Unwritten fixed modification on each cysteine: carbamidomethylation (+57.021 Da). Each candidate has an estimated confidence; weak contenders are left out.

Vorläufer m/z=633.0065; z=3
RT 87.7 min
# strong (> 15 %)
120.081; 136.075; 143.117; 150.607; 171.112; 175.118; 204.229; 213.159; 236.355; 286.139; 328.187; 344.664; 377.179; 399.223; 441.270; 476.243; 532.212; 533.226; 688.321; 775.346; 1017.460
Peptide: AVDLVLVAVNQSPDVSDR, near certain, 99%
Formula: C81H137N23O29 | Bond coverage: 9 of 17 | Order not fixed by the main ion series: A1-V2, V5-V9, N10-Q11, P13-D14, S16-D17
Peak labels: 143.117 -> a(2)+, 171.112 -> b(2)+, 175.118 -> y(1)+, 213.159 -> LV internal, 286.139 -> b(3)+, 328.187 -> VDL internal, 344.664 -> y(6)++, 377.179 -> y(3)+, 399.223 -> b(4)+, 441.270 -> DLVL internal, 476.243 -> y(4)+, 688.321 -> y(6)+, 775.346 -> y(7)+, 1017.460 -> y(9)+

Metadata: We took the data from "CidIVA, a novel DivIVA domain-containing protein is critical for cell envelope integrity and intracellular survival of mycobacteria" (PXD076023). The study examines the function of DivIVA-domain proteins of Mycobacterium smegmatis, here the interaction partners of Msm5083 in lipid biogenesis. Anti-FLAG immunoprecipitates from a strain expressing 3XFLAG-tagged Msm5083 and from a control strain carrying the empty 3XFLAG vector, both grown 12 h, were compared in four biological replicates each. Experimental condition: organism: Mycobacterium smegmatis; material: cell lysate immunoprecipitate; treatment: anti-FLAG pull-down; time: 12 h growth. Digestion enzyme: trypsin. Instrument used: orbitrap. Fragmentation used: HCD.